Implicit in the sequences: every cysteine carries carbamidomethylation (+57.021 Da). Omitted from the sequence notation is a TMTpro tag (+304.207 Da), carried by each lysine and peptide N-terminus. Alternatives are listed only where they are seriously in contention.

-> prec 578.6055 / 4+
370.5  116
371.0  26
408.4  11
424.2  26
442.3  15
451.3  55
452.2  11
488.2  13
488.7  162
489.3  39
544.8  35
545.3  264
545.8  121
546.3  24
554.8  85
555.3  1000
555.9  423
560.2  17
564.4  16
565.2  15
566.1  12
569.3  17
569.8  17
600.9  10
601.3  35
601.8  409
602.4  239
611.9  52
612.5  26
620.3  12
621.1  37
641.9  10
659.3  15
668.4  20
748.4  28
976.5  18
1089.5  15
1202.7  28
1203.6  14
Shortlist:
- DTVQVELIPEKK, 99%
Mods: only the fixed ones
Calculated monoisotopic mass: 2310.3980 Da
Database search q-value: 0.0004
Protein: Sorting nexin-8 (SNX8, Q9Y5X2)
Location: 75-86
Observed mass: 2310.393 Da
Matched peaks: y1 = 451.3, y1+i = 452.2, b6²⁺ = 488.7, b7²⁺ = 545.3, y4²⁺ = 555.3, b8²⁺ = 601.8, y5²⁺ = 611.9, b4 = 748.4, b6 = 976.5, b8 = 1202.7, b8+i = 1203.6

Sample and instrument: This sample is of Homo sapiens origin. Experimental condition: strain: Ramos; material: cells; extract: streptavidin enrichment of probe-labelled proteins (protein-directed ABPP); method: TMT multiplex, MS3, Orbitrap; multiplexed conditions: DMSO or competitors FWG-1A, FWG-1B, FWG-2A, FWG-2B (50 µM, 3 h) followed by alkyne probes FWG-3A, FWG-3B, FWG-4A, FWG-4B (10 µM, 1 h); fraction: 07. enzyme=trypsin. Fragmentation method: CID. Fragments were measured at unit resolution, so match them within 0.5 m/z.